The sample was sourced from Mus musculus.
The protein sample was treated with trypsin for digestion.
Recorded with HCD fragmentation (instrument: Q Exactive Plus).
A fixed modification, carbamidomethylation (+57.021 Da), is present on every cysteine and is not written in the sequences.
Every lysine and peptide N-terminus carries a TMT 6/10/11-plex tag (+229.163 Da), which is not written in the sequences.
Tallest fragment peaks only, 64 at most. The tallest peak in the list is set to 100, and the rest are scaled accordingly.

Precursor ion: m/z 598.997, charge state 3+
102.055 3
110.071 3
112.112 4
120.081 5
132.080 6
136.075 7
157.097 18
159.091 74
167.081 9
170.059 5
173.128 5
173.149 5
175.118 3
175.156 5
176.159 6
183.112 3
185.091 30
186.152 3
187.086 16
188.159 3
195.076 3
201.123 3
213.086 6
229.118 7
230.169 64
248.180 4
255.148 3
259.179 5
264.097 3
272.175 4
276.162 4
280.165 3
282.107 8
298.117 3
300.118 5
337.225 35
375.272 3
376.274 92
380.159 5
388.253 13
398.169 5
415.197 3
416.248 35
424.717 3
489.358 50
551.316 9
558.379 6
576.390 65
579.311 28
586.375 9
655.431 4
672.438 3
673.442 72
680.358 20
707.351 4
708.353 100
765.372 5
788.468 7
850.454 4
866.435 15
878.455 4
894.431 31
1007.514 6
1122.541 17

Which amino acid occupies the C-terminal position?
K (lysine).

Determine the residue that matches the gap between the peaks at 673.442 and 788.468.
The spacing of 115.026 matches aspartate (D), whose residue mass is 115.027.

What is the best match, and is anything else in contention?
1. WYEWLDPSIK - 0.99

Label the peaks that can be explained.
102.055 = imm. E, 136.075 = imm. Y, 157.097 = internal PS-CO, 159.091 = imm. W, 167.081 = internal PS-H2O, 173.128 = internal SI-CO, 183.112 = internal SI-H2O, 185.091 = internal PS, 201.123 = internal SI, 213.086 = internal DP, 229.118 = internal LD, 230.169 = whole tag, 282.107 = internal DPS-H2O, 300.118 = internal DPS, 337.225 = y4(2+), 376.274 = y1, 388.253 = a1, 415.197 = internal WLD, 416.248 = b1, 489.358 = y2, 551.316 = a2, 558.379 = y3-H2O, 576.390 = y3, 579.311 = b2, 655.431 = y4-H2O, 673.442 = y4, 680.358 = a3, 708.353 = b3, 788.468 = y5, 866.435 = a4, 894.431 = b4, 1007.514 = b5, 1122.541 = b6

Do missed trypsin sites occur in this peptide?
No.